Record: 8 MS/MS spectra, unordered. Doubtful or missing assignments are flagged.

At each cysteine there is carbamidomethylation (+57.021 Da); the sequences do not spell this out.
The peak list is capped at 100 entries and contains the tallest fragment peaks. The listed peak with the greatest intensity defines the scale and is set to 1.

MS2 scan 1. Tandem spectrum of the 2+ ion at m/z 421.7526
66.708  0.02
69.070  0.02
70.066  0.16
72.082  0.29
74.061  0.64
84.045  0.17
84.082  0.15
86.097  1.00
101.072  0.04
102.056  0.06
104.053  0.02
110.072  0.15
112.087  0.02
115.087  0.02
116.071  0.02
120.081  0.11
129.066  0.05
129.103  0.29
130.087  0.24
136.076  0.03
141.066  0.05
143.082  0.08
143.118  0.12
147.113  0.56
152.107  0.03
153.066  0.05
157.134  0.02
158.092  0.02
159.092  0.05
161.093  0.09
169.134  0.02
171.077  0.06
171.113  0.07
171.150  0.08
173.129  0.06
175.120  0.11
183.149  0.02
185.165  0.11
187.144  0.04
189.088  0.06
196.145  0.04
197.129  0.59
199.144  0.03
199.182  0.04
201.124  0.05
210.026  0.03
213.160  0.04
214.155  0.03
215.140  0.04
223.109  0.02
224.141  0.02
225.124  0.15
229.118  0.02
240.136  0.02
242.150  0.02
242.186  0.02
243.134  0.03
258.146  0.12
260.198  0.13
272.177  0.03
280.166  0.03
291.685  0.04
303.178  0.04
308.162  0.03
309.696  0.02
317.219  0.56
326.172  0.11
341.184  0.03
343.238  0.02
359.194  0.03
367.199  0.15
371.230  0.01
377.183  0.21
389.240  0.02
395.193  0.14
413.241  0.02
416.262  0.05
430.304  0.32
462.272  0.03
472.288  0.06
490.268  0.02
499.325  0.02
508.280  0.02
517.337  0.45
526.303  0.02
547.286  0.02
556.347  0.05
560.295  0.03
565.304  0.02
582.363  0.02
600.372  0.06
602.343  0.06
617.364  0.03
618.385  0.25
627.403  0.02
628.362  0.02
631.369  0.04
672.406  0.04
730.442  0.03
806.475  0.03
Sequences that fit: unidentified

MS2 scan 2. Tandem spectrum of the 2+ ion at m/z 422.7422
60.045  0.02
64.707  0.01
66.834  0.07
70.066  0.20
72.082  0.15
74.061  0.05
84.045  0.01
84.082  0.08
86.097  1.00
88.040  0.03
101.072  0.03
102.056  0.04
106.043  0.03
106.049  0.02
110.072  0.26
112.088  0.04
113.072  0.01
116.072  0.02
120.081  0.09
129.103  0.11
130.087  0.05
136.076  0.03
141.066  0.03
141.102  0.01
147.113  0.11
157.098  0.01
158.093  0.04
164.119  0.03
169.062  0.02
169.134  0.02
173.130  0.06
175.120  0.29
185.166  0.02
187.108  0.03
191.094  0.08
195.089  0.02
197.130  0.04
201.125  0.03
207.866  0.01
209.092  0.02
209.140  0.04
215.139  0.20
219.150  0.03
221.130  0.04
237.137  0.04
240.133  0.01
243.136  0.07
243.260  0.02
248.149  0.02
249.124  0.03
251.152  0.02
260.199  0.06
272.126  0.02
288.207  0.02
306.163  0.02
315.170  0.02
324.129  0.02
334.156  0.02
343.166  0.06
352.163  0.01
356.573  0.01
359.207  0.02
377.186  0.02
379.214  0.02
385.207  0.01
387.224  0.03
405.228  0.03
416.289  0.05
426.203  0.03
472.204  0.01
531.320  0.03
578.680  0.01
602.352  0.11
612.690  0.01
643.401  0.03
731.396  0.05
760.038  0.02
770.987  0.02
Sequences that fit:
- LEADGVLK (90%)
Fragment assignments: immonium V = 72.082, immonium E-H2O = 84.045, immonium K-NH3 = 84.082, immonium L/I = 86.097, immonium D = 88.040, immonium E = 102.056, y1-H2O = 129.103, y1-NH3 = 130.087, y1 = 147.113, int GV = 157.098, a2 = 215.139, b2 = 243.136, y2 = 260.199, int DGV = 272.126, int ADGV = 343.166, y4 = 416.289, y5 = 531.320, y6 = 602.352, y7 = 731.396

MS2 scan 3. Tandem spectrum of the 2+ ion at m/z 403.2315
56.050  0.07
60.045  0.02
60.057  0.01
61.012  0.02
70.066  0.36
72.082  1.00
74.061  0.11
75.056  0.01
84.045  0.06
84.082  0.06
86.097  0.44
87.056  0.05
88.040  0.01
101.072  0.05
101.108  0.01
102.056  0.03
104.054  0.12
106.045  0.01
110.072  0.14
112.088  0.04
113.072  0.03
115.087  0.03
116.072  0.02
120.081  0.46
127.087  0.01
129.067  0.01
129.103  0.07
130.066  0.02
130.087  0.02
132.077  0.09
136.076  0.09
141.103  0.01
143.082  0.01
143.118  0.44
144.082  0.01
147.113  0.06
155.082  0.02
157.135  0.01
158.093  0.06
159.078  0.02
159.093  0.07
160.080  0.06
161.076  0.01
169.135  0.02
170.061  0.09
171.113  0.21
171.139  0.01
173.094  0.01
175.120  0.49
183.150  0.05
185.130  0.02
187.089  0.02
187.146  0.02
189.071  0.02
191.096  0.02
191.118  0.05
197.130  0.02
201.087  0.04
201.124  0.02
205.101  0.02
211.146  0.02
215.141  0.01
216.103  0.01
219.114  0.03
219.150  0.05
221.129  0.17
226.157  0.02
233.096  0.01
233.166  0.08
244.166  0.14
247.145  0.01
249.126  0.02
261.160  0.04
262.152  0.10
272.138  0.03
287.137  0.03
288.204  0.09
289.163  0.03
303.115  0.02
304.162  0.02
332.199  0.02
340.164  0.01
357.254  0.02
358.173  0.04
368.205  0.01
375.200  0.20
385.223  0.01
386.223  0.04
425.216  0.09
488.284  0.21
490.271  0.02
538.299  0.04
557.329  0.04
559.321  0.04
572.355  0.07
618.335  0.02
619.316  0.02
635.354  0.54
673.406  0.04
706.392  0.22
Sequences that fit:
- VAFLAER (95%)
Fragment assignments: immonium V = 72.082, immonium E-H2O = 84.045, immonium L/I = 86.097, immonium E = 102.056, immonium R-NH3 = 112.088, immonium F = 120.081, a2 = 143.118, int LA-CO = 157.135, y1-NH3 = 158.093, b2 = 171.113, int AE-CO = 173.094, y1 = 175.120, int LA = 185.130, int AF-CO = 191.118, int AE = 201.087, int AF = 219.114, int FL-CO = 233.166, int FL = 261.160, y2-NH3 = 287.137, y2 = 304.162, int AFL = 332.199, y3-NH3 = 358.173, y3 = 375.200, y4 = 488.284, y5 = 635.354, y6 = 706.392

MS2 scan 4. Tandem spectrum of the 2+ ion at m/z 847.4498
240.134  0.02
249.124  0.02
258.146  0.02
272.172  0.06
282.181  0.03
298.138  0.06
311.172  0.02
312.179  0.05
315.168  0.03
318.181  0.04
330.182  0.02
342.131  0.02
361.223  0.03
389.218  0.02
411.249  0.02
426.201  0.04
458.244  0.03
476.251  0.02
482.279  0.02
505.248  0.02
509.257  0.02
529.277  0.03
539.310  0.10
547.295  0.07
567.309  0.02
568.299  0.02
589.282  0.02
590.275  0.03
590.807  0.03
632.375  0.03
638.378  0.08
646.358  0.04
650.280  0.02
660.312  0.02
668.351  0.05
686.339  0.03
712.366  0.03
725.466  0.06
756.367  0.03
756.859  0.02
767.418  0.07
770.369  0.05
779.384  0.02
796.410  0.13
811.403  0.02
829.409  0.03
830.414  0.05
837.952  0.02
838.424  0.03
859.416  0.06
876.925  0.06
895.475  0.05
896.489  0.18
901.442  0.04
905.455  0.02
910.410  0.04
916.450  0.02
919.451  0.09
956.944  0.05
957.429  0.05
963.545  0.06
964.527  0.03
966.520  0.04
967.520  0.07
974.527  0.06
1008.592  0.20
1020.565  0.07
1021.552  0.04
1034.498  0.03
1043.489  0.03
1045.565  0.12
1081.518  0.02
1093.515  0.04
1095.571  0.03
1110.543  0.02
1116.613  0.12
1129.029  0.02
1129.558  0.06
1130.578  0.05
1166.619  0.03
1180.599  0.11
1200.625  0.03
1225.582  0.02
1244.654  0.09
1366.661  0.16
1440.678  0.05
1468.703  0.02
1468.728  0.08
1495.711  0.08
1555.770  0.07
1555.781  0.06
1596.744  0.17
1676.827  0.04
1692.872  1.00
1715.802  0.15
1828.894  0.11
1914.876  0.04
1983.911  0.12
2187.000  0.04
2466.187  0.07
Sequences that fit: no reliable match

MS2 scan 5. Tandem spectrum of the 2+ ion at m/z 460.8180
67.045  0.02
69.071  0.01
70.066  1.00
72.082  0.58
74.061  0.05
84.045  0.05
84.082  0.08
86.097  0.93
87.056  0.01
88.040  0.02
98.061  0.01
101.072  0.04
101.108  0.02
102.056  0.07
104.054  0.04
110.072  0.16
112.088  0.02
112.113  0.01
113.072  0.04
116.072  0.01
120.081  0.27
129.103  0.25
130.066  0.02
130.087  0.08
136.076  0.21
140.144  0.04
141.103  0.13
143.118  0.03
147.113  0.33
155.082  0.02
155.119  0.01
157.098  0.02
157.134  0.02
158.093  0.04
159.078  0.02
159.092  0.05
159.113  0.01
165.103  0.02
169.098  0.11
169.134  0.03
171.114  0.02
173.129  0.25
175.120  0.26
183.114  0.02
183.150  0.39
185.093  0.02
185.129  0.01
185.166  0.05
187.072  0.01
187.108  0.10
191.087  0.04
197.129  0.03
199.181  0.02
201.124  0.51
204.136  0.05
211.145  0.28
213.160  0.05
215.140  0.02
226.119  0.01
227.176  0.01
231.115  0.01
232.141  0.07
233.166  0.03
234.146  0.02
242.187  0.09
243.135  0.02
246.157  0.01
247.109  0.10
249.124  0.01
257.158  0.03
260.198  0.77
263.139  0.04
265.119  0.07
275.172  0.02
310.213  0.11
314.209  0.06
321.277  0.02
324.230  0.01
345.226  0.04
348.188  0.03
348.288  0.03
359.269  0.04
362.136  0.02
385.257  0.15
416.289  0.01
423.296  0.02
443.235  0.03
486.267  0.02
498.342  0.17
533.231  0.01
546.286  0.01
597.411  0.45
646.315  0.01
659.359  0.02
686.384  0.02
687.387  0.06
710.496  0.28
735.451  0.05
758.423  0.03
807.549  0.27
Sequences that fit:
- IPLVIPLR (85%)
Fragment assignments: immonium P = 70.066, immonium V = 72.082, immonium L/I = 86.097, immonium R-NH3 = 112.088, y1-NH3 = 158.093, y1 = 175.120, a2 = 183.150, int LV-CO = 185.166, b2 = 211.145, int LV = 213.160, int PLV = 310.213, b3 = 324.230, y3 = 385.257, b4 = 423.296, y4 = 498.342, y5 = 597.411, y6 = 710.496, y7 = 807.549

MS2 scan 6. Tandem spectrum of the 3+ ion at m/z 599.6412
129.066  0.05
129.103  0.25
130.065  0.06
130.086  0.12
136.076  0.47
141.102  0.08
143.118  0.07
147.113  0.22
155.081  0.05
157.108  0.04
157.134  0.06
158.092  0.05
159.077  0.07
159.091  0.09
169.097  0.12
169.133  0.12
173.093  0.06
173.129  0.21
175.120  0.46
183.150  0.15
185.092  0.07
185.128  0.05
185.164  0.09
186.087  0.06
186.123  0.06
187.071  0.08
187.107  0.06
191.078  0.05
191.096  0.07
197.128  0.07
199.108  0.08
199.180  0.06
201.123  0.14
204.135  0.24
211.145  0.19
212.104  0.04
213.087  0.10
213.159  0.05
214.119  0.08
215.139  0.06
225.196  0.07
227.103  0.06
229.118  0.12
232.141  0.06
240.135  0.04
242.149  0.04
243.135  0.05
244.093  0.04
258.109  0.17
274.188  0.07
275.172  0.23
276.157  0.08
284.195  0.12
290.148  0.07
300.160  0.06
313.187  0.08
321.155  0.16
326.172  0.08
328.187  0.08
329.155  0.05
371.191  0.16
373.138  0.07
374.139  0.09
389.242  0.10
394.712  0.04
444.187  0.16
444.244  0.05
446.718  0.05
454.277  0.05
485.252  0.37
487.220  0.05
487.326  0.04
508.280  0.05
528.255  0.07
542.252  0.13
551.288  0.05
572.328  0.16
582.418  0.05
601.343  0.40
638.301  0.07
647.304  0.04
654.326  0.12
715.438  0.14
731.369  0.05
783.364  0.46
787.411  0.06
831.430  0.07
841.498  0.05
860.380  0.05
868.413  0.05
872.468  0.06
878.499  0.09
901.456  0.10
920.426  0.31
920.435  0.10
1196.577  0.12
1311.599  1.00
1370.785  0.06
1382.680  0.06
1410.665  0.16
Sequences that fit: no reliable match

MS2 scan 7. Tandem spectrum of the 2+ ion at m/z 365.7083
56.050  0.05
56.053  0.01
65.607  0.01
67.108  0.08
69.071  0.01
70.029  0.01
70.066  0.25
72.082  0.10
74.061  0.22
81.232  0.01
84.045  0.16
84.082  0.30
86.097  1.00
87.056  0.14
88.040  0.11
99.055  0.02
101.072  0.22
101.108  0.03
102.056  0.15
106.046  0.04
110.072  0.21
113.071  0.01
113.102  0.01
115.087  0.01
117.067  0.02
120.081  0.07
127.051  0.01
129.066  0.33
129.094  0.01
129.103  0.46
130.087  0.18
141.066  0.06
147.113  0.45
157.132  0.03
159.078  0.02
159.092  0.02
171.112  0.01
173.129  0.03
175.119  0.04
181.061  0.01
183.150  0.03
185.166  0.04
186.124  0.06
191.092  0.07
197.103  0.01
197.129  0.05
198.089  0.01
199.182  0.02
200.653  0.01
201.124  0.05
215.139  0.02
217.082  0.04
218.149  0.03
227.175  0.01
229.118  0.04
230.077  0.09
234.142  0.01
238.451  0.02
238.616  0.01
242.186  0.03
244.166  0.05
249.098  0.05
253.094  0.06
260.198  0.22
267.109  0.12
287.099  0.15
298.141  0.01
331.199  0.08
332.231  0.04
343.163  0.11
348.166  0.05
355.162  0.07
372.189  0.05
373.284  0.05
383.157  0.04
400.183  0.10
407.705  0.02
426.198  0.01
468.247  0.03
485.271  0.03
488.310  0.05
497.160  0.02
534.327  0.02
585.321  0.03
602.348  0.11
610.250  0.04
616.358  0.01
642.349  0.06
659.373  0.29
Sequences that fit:
- AGNDLLK (95%)
Fragment assignments: immonium K-NH3 = 84.082, immonium L/I = 86.097, immonium N = 87.056, immonium D = 88.040, a2 = 101.072, immonium K = 101.108, b2 = 129.066, y1-H2O = 129.103, y1-NH3 = 130.087, y1 = 147.113, y2-H2O = 242.186, y2 = 260.198, int GND = 287.099, int NDL = 343.163, y3 = 373.284, int GNDL = 400.183, y4 = 488.310, y5-NH3 = 585.321, y5 = 602.348, y6-NH3 = 642.349, y6 = 659.373

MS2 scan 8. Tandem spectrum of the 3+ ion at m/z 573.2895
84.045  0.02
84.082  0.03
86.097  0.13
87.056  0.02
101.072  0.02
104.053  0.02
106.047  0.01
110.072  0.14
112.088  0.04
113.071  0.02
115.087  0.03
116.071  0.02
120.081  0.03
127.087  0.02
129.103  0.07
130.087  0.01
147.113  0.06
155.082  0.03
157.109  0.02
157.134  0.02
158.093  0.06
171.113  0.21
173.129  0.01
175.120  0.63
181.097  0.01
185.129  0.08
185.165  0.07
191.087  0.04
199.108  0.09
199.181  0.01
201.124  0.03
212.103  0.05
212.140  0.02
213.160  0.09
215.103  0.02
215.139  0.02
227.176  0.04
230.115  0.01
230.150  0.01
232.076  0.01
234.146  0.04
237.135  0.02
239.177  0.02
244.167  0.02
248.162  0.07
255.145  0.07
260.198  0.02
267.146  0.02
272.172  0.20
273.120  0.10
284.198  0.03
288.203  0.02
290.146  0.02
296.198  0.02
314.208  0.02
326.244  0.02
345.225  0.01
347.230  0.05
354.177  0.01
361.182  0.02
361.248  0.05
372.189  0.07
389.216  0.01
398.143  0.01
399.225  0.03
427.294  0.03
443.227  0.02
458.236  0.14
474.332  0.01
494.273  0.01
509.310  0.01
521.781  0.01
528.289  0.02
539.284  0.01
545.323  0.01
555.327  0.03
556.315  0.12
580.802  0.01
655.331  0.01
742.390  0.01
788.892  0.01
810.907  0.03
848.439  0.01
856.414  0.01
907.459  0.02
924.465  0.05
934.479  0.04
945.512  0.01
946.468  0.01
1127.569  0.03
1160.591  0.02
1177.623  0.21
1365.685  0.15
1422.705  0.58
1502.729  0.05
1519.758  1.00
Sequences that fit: no confident match

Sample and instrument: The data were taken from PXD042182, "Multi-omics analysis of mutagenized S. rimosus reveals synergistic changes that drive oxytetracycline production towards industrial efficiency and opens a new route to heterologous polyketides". This one is from Streptomyces rimosus subsp. rimosus. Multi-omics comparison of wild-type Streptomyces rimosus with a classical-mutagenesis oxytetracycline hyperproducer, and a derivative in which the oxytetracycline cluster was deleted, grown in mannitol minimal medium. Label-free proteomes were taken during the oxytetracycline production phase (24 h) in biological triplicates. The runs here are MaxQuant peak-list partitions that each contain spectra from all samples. Proteins were cut into peptides with trypsin. The instrument in this experiment was Q Exactive HF. Fragments with a clear isotope pattern were recalculated as singly charged ions.